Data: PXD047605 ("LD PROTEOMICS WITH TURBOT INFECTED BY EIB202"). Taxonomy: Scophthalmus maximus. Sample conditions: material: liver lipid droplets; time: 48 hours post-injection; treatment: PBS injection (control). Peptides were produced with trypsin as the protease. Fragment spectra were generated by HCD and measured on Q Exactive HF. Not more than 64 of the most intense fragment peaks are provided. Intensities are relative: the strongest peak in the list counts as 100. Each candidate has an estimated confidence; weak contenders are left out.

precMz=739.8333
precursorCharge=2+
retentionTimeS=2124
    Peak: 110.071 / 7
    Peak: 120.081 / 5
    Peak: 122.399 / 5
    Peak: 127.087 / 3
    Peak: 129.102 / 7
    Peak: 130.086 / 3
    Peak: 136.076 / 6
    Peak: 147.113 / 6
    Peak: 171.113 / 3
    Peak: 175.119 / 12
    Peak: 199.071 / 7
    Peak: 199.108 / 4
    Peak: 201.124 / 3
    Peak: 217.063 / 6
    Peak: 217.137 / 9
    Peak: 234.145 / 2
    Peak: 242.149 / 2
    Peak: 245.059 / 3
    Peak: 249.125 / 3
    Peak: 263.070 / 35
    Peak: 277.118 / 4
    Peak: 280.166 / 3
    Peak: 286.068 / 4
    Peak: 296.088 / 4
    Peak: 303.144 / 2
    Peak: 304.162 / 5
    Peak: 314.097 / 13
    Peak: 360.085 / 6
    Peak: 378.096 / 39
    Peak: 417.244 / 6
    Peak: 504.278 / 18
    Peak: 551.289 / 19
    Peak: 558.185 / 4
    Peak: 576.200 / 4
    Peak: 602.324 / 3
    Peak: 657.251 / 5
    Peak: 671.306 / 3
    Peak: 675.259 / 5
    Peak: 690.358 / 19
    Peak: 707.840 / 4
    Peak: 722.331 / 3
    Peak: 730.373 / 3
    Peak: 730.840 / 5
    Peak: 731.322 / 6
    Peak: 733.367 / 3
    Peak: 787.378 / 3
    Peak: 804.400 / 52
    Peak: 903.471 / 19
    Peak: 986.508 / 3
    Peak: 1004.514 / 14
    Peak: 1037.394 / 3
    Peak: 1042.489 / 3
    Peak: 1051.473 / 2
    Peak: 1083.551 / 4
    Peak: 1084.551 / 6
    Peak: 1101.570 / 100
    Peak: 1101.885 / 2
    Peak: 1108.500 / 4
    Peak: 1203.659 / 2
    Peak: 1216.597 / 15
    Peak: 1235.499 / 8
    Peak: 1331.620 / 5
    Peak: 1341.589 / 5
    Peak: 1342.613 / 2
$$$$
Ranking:
1) M(+15.99)DDPTVNWSLER, 99%
Modifications: oxidation on M1
Chemical formula: C62H95N17O23S
Calculated monoisotopic mass: 1477.6507 Da
Error: +0.9 ppm
Intensity explained: 75%
Measured neutral mass: 1477.652 Da
Annotation: 171.113 is internal PT-CO; 175.119 is y1; 199.071 is b2-CH4SO; 199.108 is internal PT; 201.124 is internal TV; 245.059 is b2-H2O; 263.070 is b2; 304.162 is y2; 314.097 is b3-CH4SO; 360.085 is b3-H2O; 378.096 is b3; 417.244 is y3; 504.278 is y4; 551.289 is y9²⁺; 558.185 is b5-H2O; 576.200 is b5; 657.251 is b6-H2O; 690.358 is y5; 731.322 is precursor-NH3²⁺; 787.378 is y6-NH3; 804.400 is y6; 903.471 is y7; 986.508 is y8-H2O; 1004.514 is y8; 1083.551 is y9-H2O; 1084.551 is y9-NH3; 1101.570 is y9; 1216.597 is y10; 1331.620 is y11